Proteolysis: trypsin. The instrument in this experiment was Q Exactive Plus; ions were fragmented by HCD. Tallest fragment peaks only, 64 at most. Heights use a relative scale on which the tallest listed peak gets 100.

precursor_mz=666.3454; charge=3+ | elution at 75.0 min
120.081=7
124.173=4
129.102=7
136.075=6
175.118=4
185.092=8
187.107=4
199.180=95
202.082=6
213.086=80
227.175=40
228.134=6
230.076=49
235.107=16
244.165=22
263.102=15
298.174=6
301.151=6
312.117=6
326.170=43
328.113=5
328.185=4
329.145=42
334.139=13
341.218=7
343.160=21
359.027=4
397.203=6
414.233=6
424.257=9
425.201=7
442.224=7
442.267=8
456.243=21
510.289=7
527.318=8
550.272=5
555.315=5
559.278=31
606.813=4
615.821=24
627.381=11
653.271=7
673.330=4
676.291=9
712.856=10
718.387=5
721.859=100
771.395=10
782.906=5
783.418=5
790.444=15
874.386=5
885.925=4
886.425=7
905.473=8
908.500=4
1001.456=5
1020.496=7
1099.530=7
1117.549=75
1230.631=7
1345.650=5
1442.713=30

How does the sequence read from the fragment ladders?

The precursor, m/z 666.3454 with charge state 3+, has neutral mass 1996.014 Da.

y series, read from the C-terminus, starting from water plus a proton (19.018):
y2 244.165: +225.147 = a mass that would fit K + P
y4 442.267: +198.102 = a mass that would fit P + T
y6 627.381: +185.114 = a mass that would fit G + K
y7 790.444: +163.063 = Y
y8 905.473: +115.029 = D
y9 1020.496: +115.023 = D
y10 1117.549: +97.053 = P
y11 1230.631: +113.082 = L/I
y12 1345.650: +115.019 = D
y13 1442.713: +97.063 = P
Step from the final y ion to the whole peptide (MH+): 554.31 = residues not identified by this step

Beginning at a proton (1.007), read the b ions from the N-terminus:
b2 227.175: +226.168 = maybe L/I + L/I
b3 341.218: +114.043 = N
b4 456.243: +115.025 = D
b5 555.315: +99.072 = V

From these steps alone: <gap 226.168>NDVPDLPDDY<gap 185.114><gap 198.102><gap 225.147>. Mass does not tell L from I, so L stands for either.

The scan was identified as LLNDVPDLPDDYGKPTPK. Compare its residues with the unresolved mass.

LL accounts for the 226.168 gap (calc. 226.168).
GK accounts for the 185.114 gap (calc. 185.116).
PT accounts for the 198.102 gap (calc. 198.100).
PK accounts for the 225.147 gap (calc. 225.148).
The peptide's calculated mass is 1996.015 Da.

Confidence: very high
Identified fragments: 244.165 [y2 +PK], 442.267 [y4 +PT], 627.381 [y6 +GK], 790.444 [y7 +Y], 905.473 [y8 +D], 1020.496 [y9 +D], 1117.549 [y10 +P], 559.278 [y10^2], 1230.631 [y11 +L], 615.821 [y11^2], 1345.650 [y12 +D], 673.330 [y12^2], 1442.713 [y13 +P], 721.859 [y13^2], 771.395 [y14^2 +V], 885.925 [y16^2 +ND], 227.175 [b2 +LL], 341.218 [b3 +N], 456.243 [b4 +D], 555.315 [b5 +V], 129.102 [y1-H2O], 328.185 [y3-NH3], 424.257 [y4-H2O], 1099.530 [y10-H2O], 550.272 [y10-H2O^2], 606.813 [y11-H2O^2], 712.856 [y13-H2O^2], 199.180 [a2], 527.318 [a5], 185.092 [internal PD-CO], 202.082 [internal ND-CO], 213.086 [internal PD], 228.134 [internal LN], 230.076 [internal ND], 326.170 [internal PDL], 328.113 [internal PDD], 329.145 [internal NDV], 343.160 [internal LND], 676.291 [internal PDDYGK], 136.075 [imm. Y], 886.425 [y16^2 M+1]